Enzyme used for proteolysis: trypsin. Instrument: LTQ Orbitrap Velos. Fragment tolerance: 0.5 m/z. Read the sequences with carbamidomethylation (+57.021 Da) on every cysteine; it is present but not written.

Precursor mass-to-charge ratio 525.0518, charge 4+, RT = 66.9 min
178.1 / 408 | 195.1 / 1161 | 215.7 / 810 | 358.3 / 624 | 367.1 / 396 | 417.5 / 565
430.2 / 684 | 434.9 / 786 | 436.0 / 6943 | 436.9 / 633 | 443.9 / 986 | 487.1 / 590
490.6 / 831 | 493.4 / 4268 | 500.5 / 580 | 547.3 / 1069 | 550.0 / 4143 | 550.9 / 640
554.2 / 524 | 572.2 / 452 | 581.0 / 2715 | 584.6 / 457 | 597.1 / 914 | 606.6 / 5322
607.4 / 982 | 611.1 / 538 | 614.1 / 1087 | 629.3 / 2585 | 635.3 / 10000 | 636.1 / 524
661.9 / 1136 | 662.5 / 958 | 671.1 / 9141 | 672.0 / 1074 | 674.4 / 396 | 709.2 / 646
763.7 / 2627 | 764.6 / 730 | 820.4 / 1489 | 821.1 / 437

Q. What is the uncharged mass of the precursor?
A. Subtract 1.00728 from the m/z and multiply the result by 4: 2096.178 Da.

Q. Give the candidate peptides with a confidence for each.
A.
1. GHYTIGKEIIDLVLDRVR (0.99)

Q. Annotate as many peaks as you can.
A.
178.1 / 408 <?> | 195.1 / 1161 <b2> | 215.7 / 810 <y3++> | 358.3 / 624 <b3> | 367.1 / 396 <y9+++> | 417.5 / 565 <?>
430.2 / 684 <y3> | 434.9 / 786 <?> | 436.0 / 6943 <y7++> | 436.9 / 633 <?> | 443.9 / 986 <b8++> | 487.1 / 590 <?>
490.6 / 831 <y12+++> | 493.4 / 4268 <y8++> | 500.5 / 580 <b9++> | 547.3 / 1069 <y14+++> | 550.0 / 4143 <y9++> | 550.9 / 640 <?>
554.2 / 524 <b5-H2O> | 572.2 / 452 <b5> | 581.0 / 2715 <y15+++> | 584.6 / 457 <?> | 597.1 / 914 <?> | 606.6 / 5322 <y10++>
607.4 / 982 <?> | 611.1 / 538 <?> | 614.1 / 1087 <b11++> | 629.3 / 2585 <b6> | 635.3 / 10000 <y16+++> | 636.1 / 524 <?>
661.9 / 1136 <b12-H2O++ or y11-H2O++> | 662.5 / 958 <?> | 671.1 / 9141 <y11++ or b12++> | 672.0 / 1074 <?> | 674.4 / 396 <?> | 709.2 / 646 <?>
763.7 / 2627 <y13++> | 764.6 / 730 <?> | 820.4 / 1489 <y14++> | 821.1 / 437 <?>

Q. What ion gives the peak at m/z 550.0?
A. m/z 550.0 = y9++; the last 9 residues (IDLVLDRVR), charge 2+.

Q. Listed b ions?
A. b2, b3, b5, b6, b8, b9 and b11.

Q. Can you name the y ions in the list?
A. y3, y7, y8, y9, y10, y12, y13, y14, y15 and y16.